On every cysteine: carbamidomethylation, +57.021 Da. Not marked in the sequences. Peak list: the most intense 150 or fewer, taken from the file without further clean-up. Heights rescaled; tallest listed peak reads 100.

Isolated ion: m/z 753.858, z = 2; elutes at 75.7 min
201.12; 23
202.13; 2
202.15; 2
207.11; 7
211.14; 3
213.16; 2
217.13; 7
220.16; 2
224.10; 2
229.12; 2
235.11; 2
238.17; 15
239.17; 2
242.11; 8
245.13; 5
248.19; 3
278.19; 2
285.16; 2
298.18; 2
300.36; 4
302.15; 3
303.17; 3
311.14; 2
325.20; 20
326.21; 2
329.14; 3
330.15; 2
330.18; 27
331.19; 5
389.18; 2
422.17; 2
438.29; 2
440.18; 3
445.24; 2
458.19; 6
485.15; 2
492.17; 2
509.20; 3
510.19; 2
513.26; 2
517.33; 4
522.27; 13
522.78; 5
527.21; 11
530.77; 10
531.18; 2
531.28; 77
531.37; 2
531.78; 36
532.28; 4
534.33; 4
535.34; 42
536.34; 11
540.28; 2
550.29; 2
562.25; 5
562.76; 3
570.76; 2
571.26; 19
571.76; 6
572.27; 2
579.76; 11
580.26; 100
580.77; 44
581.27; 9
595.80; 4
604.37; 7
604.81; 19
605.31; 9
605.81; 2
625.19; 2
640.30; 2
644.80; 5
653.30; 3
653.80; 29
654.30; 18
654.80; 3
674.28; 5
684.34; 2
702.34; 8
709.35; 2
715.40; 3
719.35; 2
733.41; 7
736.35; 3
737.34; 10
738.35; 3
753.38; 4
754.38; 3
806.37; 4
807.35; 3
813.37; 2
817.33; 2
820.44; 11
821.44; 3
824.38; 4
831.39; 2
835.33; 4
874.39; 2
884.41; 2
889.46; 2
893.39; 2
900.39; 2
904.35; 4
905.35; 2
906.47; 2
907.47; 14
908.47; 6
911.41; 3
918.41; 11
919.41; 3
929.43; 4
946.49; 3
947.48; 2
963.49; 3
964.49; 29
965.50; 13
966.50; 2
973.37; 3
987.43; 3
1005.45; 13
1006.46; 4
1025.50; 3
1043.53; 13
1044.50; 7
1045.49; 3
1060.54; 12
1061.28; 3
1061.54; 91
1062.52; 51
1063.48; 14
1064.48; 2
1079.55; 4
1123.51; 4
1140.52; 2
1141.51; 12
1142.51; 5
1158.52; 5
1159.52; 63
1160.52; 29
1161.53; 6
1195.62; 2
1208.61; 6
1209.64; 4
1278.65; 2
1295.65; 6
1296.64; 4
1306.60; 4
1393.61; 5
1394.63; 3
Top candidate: ISFPGSSES(ph)PLSSK(+4) [near certain]
PTMs: phosphorylation on S9 and a SILAC label on K14
Monoisotopic mass: 1505.6953 Da
Share of listed intensity explained: 73%
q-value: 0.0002
Protein: Zinc finger homeobox protein 3 (ZFHX3, Q15911)
Residues: 1196-1209
Organism: Homo sapiens
Precursor neutral mass: 1505.701 Da
What each peak is: 201.12 (b2), 202.13 (b2 M+1), 207.11 (SF-CO internal), 211.14 (PL internal), 217.13 (FP-CO internal), 220.16 (y2-H2O), 224.10 (PGS-H2O internal), 235.11 (SF internal), 238.17 (y2), 242.11 (PGS internal), 245.13 (FP internal), 298.18 (PLS internal), 302.15 (FPG internal), 325.20 (y3), 326.21 (y3 M+1), 329.14 (PGSS internal), 330.18 (b3-H2O), 331.19 (b3-H2O M+1), 389.18 (SFPG internal), 438.29 (y4), 445.24 (b4), 458.19 (PGSSE internal), 517.33 (y5-H2O), 531.28 (y11-H3PO4++), 531.78 (y11-H3PO4++ M+1), 532.28 (y11-H3PO4++ M+2), 535.34 (y5), 536.34 (y5 M+1), 571.26 (y11-H2O++), 571.76 (y11-H2O++ M+1), 572.27 (y11-H2O++ M+2), 580.26 (y11++), 580.77 (y11++ M+1), 581.27 (y11++ M+2), 604.37 (y6-H3PO4), 604.81 (y12-H3PO4++), 605.31 (y12-H3PO4++ M+1), 605.81 (y12-H3PO4++ M+2), 625.19 (PGSSES(ph) internal), 644.80 (y12-H2O++), 653.80 (y12++), 654.30 (y12++ M+1), 654.80 (y12++ M+2), 702.34 (y6), 733.41 (y7-H3PO4), 813.37 (y7-H2O), 820.44 (y8-H3PO4), 821.44 (y8-H3PO4 M+1), 831.39 (y7), 874.39 (b9-H3PO4), 907.47 (y9-H3PO4), 908.47 (y9-H3PO4 M+1), 918.41 (y8), 919.41 (y8 M+1), 964.49 (y10-H3PO4), 965.50 (y10-H3PO4 M+1), 966.50 (y10-H3PO4 M+2), 987.43 (y9-H2O), 1005.45 (y9), 1006.46 (y9 M+1), 1061.54 (y11-H3PO4), 1141.51 (y11-H2O), 1142.51 (y11-H2O M+1), 1159.52 (y11), 1160.52 (y11 M+1), 1161.53 (y11 M+2), 1208.61 (y12-H3PO4), 1295.65 (y13-H3PO4), 1306.60 (y12), 1393.61 (y13)

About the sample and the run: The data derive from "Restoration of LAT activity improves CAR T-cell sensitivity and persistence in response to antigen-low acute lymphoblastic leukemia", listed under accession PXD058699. Species of origin: Homo sapiens. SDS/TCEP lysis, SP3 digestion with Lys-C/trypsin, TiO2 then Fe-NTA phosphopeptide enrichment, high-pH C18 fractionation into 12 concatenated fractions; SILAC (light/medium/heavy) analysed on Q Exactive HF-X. Recorded for this sample: strain: Jurkat (CD22BBz CAR clone) co-incubated with NALM6; material: cells; time: 15 min co-incubation; extract: phosphopeptides (TiO2 and Fe-NTA enrichment); fraction: high pH fraction 11. Cleavage enzyme: trypsin. Spectra were acquired by HCD fragmentation; the instrument was Q Exactive HF-X.